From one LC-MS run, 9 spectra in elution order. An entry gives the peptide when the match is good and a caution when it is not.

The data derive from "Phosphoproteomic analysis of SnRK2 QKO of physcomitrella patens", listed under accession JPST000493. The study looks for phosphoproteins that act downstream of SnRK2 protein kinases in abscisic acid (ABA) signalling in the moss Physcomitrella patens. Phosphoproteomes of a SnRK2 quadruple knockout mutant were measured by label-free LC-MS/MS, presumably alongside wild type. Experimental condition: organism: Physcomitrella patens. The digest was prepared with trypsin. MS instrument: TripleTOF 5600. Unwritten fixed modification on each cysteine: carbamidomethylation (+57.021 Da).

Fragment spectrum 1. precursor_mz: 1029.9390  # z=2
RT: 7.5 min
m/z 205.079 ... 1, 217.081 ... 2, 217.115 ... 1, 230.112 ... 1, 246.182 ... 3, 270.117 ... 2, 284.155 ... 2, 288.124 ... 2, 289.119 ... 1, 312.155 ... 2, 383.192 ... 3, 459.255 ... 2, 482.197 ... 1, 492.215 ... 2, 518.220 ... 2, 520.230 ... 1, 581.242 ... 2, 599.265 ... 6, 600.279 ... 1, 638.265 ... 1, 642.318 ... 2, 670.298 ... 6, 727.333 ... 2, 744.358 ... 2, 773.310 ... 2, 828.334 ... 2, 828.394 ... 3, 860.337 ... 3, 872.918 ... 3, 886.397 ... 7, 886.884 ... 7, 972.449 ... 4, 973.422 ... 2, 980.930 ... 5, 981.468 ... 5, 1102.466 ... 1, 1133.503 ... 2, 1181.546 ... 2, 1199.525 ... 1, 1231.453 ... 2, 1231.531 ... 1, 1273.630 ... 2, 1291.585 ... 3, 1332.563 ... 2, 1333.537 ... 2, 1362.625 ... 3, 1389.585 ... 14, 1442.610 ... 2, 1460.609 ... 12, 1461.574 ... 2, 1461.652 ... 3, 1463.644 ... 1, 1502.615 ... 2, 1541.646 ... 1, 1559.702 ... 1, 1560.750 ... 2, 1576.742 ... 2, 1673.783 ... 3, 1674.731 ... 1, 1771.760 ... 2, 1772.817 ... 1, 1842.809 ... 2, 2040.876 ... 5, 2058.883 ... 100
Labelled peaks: y2 +VK at 246.182, y7 at 773.310, y8 +S at 860.337, y9 +L at 973.422, y10 +E at 1102.466, y11 +E at 1231.531, y12 +T at 1332.563, y13 +G at 1389.585, y14 +A at 1460.609, y15 +V at 1559.702, y16 +D at 1674.731, y17 +P at 1771.760, y17++ at 886.397, y18 +A at 1842.809, b2 +SE at 217.081, b3 +A at 288.124, b6 +PDV at 599.265, b7 +A at 670.298, b8 +G at 727.333, b12 at 1199.525, y5-H3PO4 at 459.255, y13-H3PO4 at 1291.585, y14-H3PO4 at 1362.625, y14-H2O at 1442.610, y15-H2O at 1541.646, y16-H3PO4 at 1576.742, y17-H3PO4 at 1673.783, y18-H3PO4++ at 872.918, b5-H2O at 482.197, b12-H2O at 1181.546, precursor at 2058.883, int PDV at 312.155, int APDV at 383.192
Putative IDs:
  SEAPDVAGTEELSSESGS(ph)VK - 45%
  SEAPDVAGTEELSSES(ph)GSVK - 40%
  SEAPDVAGTEELSS(ph)ESGSVK - 10%
The doubt is over which residue is modified.

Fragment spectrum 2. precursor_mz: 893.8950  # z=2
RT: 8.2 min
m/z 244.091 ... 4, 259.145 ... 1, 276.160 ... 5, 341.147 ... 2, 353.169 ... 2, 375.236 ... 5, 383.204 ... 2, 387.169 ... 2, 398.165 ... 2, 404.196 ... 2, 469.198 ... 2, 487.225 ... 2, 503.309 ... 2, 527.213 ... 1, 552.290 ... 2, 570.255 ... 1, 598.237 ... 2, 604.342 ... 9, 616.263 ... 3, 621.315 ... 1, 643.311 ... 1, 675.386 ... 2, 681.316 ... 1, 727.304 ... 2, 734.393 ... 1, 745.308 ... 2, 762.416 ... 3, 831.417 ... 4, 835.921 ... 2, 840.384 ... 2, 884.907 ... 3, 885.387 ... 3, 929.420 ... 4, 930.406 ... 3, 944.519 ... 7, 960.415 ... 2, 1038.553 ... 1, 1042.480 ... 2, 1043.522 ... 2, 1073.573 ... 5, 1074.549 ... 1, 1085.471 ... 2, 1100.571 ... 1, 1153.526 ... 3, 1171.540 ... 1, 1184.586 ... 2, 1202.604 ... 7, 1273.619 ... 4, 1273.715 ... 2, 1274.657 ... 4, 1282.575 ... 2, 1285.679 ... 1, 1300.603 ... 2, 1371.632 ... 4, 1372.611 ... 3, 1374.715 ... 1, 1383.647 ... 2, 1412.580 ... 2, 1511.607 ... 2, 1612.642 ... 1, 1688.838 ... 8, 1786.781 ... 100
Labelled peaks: y3 +VTR at 375.236, y5 +TQ at 604.342, y6 +A at 675.386, y7 +S at 762.416, y8 +S(ph) at 929.420, y9 +L at 1042.480, y10 +E at 1171.540, y11 +E at 1300.603, y12 +A at 1371.632, b3 +AGD at 244.091, b6 +ATA at 487.225, b7 +E at 616.263, b8 +E at 745.308, b14 at 1412.580, b15 +V at 1511.607, b16 +T at 1612.642, y2-NH3 at 259.145, y8-H3PO4 at 831.417, y9-H3PO4 at 944.519, y10-H3PO4 at 1073.573, y10-H2O at 1153.526, y11-H3PO4 at 1202.604, y11-H2O at 1282.575, y12-H3PO4 at 1273.619, y13-H3PO4 at 1374.715, b5-H2O at 398.165, b6-H2O at 469.198, b7-H2O at 598.237, b8-H2O at 727.304, b9-H2O at 840.384, b12-H3PO4 at 1085.471, precursor-H2O++ at 884.907, precursor-NH3++ at 885.387
Putative IDs:
  AGDATAEELS(ph)SATQVTR - 95%
Elemental formula: C68H116N21O33P; Mass error: -1.5 ppm; Intensity explained: 39%; Cleavages seen: 12 of 16; Residues whose order the peaks leave open: A1-D3, A4-T5, T13-Q14

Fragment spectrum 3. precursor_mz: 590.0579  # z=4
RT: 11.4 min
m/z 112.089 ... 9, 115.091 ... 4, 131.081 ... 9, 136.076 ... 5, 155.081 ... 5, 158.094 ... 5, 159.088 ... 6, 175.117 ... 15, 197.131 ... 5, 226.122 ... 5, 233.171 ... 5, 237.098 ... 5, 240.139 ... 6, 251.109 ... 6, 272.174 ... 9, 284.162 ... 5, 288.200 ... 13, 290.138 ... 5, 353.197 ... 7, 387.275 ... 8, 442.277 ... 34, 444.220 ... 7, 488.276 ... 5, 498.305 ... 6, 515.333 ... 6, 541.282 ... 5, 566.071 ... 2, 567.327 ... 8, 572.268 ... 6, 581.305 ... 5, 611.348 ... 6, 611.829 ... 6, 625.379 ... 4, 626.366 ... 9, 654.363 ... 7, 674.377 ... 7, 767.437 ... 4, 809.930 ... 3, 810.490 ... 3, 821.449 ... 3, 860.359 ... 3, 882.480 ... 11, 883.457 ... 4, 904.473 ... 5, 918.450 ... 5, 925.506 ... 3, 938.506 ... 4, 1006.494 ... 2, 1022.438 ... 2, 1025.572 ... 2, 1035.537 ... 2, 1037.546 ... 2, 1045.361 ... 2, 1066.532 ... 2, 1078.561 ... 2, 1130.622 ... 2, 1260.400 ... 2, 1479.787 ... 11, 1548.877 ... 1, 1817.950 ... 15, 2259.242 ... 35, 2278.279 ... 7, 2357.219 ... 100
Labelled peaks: y1 +R at 175.117, y2 +L at 288.200, y4 +PG at 442.277, y18++ at 1035.537, b4 at 444.220, b5 +P at 541.282, b6 +I at 654.363, b7 +L at 767.437, b8 +D at 882.480, y1-NH3 at 158.094, y12-H3PO4++ at 611.348, b15-NH3++ at 809.930, b17-H3PO4 at 1817.950, a2 at 131.081, a6 at 626.366, precursor at 2357.219, int ILDR at 498.305
Putative IDs:
  SAERPILDRPTGADRLS(ph)PGLR - 90%
  SAERPILDRPT(ph)GADRLSPGLR - 5%
The doubt is over which residue is modified.
Elemental formula: C96H166N33O34P; Mass error: +0.5 ppm; Intensity explained: 51%; Cleavages seen: 9 of 20; Residues whose order the peaks leave open: S1-E3, R9-S17, P18-G19

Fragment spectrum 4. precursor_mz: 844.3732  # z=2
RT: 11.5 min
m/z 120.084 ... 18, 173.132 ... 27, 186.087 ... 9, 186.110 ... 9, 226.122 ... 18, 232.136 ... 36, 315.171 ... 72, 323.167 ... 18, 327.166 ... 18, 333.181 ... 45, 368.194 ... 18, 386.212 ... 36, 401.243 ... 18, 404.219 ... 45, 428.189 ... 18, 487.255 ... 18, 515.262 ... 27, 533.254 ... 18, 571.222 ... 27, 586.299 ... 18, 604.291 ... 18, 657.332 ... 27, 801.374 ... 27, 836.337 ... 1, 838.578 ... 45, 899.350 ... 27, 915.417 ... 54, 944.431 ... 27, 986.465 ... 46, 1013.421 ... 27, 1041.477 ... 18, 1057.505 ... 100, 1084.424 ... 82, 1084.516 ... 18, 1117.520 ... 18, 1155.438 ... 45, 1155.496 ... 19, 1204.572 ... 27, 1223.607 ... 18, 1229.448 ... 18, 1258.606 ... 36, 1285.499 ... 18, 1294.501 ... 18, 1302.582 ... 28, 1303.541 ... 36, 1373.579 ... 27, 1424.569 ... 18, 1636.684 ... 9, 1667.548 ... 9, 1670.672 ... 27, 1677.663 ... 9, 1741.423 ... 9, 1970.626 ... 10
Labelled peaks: y2 +GR at 232.136, y3 +T at 333.181, y4 +A at 404.219, y5 +S(ph) at 571.222, y8 +AEQ at 899.350, y9 +N at 1013.421, y10 +A at 1084.424, y11 +A at 1155.496, y13 +AF at 1373.579, b3 +SIN at 315.171, b11 at 1117.520, y4-H2O at 386.212, y8-H3PO4 at 801.374, y9-H3PO4 at 915.417, y10-H3PO4 at 986.465, y11-H3PO4 at 1057.505, y12-H3PO4 at 1204.572, y12-NH3 at 1285.499, b4-H2O at 368.194, b5-H2O at 515.262, b6-H2O at 586.299, b7-H2O at 657.332, int NA at 186.087
Putative IDs:
  SINAFAANAEQS(ph)ATGR - 95%
  SINAFAANAEQSAT(ph)GR - 5%
The doubt is over which residue is modified.
Elemental formula: C66H107N22O28P; Mass error: -2.6 ppm; Intensity explained: 58%; Cleavages seen: 9 of 15; Residues whose order the peaks leave open: S1-N3, A4-F5, A9-Q11, G15-R16

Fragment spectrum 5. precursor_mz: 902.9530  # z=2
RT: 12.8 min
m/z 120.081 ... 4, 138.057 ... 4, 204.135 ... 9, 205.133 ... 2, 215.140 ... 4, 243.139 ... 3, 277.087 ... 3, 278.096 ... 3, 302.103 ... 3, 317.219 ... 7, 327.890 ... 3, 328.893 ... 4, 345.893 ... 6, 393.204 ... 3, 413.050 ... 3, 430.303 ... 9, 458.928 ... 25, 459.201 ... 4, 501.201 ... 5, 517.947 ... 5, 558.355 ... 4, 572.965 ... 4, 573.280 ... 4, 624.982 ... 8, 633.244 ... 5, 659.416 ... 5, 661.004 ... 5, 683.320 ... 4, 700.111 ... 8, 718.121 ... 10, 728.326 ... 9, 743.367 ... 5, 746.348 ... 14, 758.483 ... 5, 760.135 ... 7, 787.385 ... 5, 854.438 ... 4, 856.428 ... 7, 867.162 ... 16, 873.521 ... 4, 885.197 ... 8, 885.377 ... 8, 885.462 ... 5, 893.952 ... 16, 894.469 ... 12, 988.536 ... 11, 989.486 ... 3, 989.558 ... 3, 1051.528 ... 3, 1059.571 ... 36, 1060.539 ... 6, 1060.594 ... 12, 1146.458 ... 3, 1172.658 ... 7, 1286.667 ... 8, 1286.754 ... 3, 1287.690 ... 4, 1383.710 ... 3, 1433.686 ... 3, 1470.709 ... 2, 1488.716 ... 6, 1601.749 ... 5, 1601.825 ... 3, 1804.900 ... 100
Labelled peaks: y2 +GK at 204.135, y3 +I at 317.219, y4 +L at 430.303, y5 +Q at 558.355, y6 +T at 659.416, y7 +V at 758.483, y9 +DD at 988.536, y10 +A at 1059.571, y11 +I at 1172.658, b2 +EL at 243.139, b5 +EM(ox)N at 633.244, b6 +I at 746.348, b13 at 1488.716, b14 +I at 1601.749, b4-H2O at 501.201, b6-H2O at 728.326, a2 at 215.140, precursor-H2O++ at 893.952, precursor at 1804.900
Putative IDs:
  ELEM(ox)NIADDVTQLIGK - 99%
Elemental formula: C76H129N19O29S; Mass error: -0.5 ppm; Intensity explained: 51%; Cleavages seen: 10 of 15; Residues whose order the peaks leave open: E1-L2, E3-N5, G15-K16

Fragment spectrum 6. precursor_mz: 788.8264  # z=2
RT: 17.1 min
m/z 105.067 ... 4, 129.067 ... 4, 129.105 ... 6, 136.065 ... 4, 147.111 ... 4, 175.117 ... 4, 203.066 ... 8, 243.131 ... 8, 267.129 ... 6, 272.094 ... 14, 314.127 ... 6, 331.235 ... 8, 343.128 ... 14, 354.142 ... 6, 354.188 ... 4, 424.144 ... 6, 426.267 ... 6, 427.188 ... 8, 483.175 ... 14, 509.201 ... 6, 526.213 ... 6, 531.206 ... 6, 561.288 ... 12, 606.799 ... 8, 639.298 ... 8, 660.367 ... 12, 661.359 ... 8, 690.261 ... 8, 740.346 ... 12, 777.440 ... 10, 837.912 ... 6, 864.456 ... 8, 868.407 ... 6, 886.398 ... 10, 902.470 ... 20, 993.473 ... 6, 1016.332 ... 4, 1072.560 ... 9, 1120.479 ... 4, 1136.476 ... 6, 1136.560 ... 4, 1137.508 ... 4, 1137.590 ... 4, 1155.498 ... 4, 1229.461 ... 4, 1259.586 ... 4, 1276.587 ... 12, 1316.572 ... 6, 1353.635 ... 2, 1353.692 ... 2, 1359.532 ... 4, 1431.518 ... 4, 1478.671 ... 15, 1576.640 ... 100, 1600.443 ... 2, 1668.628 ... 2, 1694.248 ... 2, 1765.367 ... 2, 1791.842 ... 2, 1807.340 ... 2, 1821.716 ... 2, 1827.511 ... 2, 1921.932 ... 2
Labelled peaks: y1 +K at 147.111, y3 +AI at 331.235, y5 +DD at 561.288, y6 +V at 660.367, y8 +IE at 902.470, y10 +SM(ox) at 1136.560, b2 +SD at 203.066, y10-CH4SO at 1072.560, y12-H3PO4 at 1276.587, b4-H3PO4 at 343.128, precursor at 1576.640
Putative IDs:
  SDS(ph)ASM(ox)IEVDDAIK - 90%
Elemental formula: C60H102N15O30PS; Mass error: +0.5 ppm; Intensity explained: 41%; Cleavages seen: 7 of 13; Residues whose order the peaks leave open: S1-D2, S3-A4, S5-M6, I7-E8, A12-I13

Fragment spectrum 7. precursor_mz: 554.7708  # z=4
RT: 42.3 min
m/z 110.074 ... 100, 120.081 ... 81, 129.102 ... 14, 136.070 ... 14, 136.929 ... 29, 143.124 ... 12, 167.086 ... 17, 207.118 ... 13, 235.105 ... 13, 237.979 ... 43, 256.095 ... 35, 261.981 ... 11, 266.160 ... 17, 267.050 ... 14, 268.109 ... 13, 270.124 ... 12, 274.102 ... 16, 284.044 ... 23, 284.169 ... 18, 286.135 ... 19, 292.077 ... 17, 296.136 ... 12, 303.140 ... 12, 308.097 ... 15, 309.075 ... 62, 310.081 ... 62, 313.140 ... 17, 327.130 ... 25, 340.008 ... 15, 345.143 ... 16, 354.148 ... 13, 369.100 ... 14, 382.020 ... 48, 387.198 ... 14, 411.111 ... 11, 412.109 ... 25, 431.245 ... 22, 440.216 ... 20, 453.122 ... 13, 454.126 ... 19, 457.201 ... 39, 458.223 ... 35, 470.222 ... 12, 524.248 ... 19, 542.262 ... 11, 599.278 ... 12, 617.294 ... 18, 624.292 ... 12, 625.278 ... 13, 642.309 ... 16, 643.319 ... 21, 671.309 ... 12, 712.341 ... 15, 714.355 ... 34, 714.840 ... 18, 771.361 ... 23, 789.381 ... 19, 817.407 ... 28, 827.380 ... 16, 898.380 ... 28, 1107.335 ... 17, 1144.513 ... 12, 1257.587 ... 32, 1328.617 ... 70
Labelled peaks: y2 +HK at 284.169, y3 +F at 431.245, y7 at 817.407, y11 at 1257.587, y12 +A at 1328.617, y13++ +V at 714.355, b3 +LGD at 286.135, b5 +TA at 458.223, b7 +PS at 642.309, b8 +F at 789.381, y1-H2O at 129.102, y2-H2O at 266.160, b5-H2O at 440.216, b7-H2O at 624.292, b8-H2O at 771.361, int GDT at 274.102, int THG at 296.136, int PSFVAD at 617.294, H immonium at 110.074, F immonium at 120.081
Putative IDs:
  LGDTAPSFVADSTHGTIDFHK - 90%
Elemental formula: C98H146N26O33; Mass error: -0.2 ppm; Intensity explained: 40%; Cleavages seen: 9 of 20; Residues whose order the peaks leave open: L1-D3, T4-A5, P6-S7, D11-H14, G15-D18, H20-K21

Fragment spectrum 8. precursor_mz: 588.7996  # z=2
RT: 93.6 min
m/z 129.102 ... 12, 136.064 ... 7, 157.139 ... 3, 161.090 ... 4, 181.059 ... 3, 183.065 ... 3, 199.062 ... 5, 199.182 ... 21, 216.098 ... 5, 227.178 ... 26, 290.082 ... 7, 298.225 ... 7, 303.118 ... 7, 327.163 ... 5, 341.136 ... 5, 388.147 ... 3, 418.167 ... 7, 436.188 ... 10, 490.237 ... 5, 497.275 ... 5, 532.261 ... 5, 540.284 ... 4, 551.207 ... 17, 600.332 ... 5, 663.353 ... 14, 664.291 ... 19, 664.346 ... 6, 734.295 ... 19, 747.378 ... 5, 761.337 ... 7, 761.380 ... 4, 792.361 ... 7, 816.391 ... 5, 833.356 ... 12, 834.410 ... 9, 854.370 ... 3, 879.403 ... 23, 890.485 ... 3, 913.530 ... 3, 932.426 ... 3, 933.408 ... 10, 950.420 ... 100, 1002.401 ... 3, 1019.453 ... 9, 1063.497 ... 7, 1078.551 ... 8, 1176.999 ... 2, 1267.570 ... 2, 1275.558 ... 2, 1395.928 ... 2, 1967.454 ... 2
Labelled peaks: y3 +CEK at 436.188, y4 +D at 551.207, y5 +L at 664.291, y6 +Q at 792.361, y7 +S at 879.403, y8 +A at 950.420, y9 +I at 1063.497, y9++ at 532.261, b2 +II at 227.178, y1-H2O at 129.102, y8-H2O at 932.426, y8-NH3 at 933.408, a2 at 199.182, int SQ at 216.098, int CE at 290.082
Putative IDs:
  IIASQLDCEK - 99%
Elemental formula: C49H85N13O18S; Mass error: -0.8 ppm; Intensity explained: 58%; Cleavages seen: 7 of 9; Residues whose order the peaks leave open: C8-K10

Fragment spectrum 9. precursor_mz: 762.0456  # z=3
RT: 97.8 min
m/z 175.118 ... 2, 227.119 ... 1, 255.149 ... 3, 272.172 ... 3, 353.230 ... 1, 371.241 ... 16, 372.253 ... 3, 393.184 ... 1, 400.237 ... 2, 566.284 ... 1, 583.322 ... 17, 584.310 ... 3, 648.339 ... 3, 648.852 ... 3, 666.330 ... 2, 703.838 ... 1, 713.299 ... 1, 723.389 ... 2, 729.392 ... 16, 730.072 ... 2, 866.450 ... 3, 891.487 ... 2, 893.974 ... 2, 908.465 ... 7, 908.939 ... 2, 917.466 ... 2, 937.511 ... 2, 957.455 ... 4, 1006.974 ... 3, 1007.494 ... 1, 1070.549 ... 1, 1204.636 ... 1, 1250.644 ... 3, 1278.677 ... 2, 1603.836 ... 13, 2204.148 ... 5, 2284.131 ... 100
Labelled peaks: y1 +R at 175.118, y2 +P at 272.172, y3 +V at 371.241, y5 +PD at 583.322, b4 at 400.237, b10 at 866.450, b14++ at 648.339, b19++ at 957.455, b20++ +V at 1006.974, y2-NH3 at 255.149, y3-H2O at 353.230, y5-NH3 at 566.284, y18-H3PO4++ at 893.974, b14-NH3 at 1278.677, b17-H3PO4 at 1603.836, b19-H3PO4++ at 908.465, precursor-H3PO4+++ at 729.392, precursor at 2284.131
Putative IDs:
  VGSRPGTPGGVSSRPQT(ph)PDVPR - 85%
Elemental formula: C92H155N32O34P; Mass error: +1.3 ppm; Intensity explained: 83%; Cleavages seen: 7 of 21; Residues whose order the peaks leave open: V1-R4, P5-G10, V11-R14, P15-T17, P18-D19